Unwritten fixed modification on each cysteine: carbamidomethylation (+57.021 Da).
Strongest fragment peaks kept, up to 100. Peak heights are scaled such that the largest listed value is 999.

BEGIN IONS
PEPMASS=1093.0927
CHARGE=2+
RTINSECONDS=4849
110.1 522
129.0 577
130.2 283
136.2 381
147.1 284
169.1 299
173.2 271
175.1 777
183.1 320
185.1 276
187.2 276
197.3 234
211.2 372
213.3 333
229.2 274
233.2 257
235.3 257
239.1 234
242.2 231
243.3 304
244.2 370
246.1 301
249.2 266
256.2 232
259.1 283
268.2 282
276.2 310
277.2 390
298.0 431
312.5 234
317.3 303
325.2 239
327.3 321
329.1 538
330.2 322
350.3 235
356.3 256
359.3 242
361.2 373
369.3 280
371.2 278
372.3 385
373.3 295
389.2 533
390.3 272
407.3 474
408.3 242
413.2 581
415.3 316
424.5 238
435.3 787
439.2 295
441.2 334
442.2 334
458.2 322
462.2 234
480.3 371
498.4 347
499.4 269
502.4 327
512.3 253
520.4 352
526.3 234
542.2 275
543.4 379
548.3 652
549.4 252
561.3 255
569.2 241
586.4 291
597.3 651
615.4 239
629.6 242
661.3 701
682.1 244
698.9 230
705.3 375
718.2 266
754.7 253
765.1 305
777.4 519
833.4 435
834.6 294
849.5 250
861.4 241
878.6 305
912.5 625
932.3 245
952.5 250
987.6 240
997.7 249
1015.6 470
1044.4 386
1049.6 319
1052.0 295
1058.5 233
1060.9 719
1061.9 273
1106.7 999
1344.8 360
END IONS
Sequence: IAIHLNDTHPVLSIPELM(+15.99)R
Probability: 0.99
Modifications: oxidation on M18; Calculated mass: 2184.1725 Da; Matched intensity: 16%; Bond coverage: 7 of 18; Neutral mass: 2184.171 Da
Fragment matches: 435.3: y3 or b4 | 175.1: y1 | 661.3: y5 | 548.3: b5 | 110.1: immonium H | 777.4: b7 | 1015.6: b9 | 878.6: b8 | 185.1: b2 | 549.4: b5 13C | 861.4: y7 or b8-NH3

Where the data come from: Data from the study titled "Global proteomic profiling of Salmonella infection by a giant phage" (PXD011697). Recorded for this sample: organism: Salmonella enterica serovar Typhimurium; material: cells; medium: M9CA medium with glucose. The digesting enzyme was trypsin. Instrument used: Orbitrap Fusion Lumos. Low-resolution MS/MS; allow 0.5 m/z on fragment masses.